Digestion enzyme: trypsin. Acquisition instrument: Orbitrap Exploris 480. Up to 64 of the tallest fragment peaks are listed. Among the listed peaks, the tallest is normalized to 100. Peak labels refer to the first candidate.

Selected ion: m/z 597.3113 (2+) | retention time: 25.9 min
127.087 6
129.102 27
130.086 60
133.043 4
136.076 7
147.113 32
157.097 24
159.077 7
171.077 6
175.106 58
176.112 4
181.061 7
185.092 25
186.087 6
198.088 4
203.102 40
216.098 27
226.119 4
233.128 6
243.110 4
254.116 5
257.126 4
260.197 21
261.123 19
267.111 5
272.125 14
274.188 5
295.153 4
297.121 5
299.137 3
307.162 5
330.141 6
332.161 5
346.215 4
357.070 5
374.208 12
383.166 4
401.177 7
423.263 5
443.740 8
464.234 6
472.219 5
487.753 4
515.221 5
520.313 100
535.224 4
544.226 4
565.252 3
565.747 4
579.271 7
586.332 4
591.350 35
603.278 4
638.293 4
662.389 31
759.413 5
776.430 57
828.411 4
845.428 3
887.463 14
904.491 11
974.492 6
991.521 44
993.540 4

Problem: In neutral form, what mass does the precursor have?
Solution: Result 1192.608 Da; calc: (m/z − 1.00728) × 2.

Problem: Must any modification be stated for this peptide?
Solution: No modification to report.

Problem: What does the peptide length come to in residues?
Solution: It has 11 residues.

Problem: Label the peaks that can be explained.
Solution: 147.113 = y1 +K, 260.197 = y2 +I, 423.263 = y3 +Y, 520.313 = y4 +P, 591.350 = y5 +A, 662.389 = y6 +A, 776.430 = y7 +N, 904.491 = y8 +Q, 991.521 = y9 +S, 203.102 = b2 +TT, 603.278 = b6, 129.102 = y1-H2O, 130.086 = y1-NH3, 887.463 = y8-NH3, 974.492 = y9-NH3, 487.753 = y9-NH3^2, 185.092 = b2-H2O, 272.125 = b3-H2O, 175.106 = a2, 186.087 = NA internal, 198.088 = SQ-H2O internal, 216.098 = SQ internal, 233.128 = PY-CO internal, 243.110 = QN internal, 257.126 = NAA internal, 261.123 = PY internal, 330.141 = SQN internal, 332.161 = APY internal, 374.208 = PYI internal, 401.177 = SQNA internal, 136.076 = Y immonium, 176.112 = a2 M+1

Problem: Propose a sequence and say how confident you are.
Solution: TTSQNAAPYIK
Match confidence: firm, 99%
Next best: n/a

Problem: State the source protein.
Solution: Apolipoprotein Ba (apoba, A0A8C4DSJ0), residues 4374 to 4384.

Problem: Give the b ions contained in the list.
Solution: b2 and b6.

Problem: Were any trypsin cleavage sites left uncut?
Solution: None present.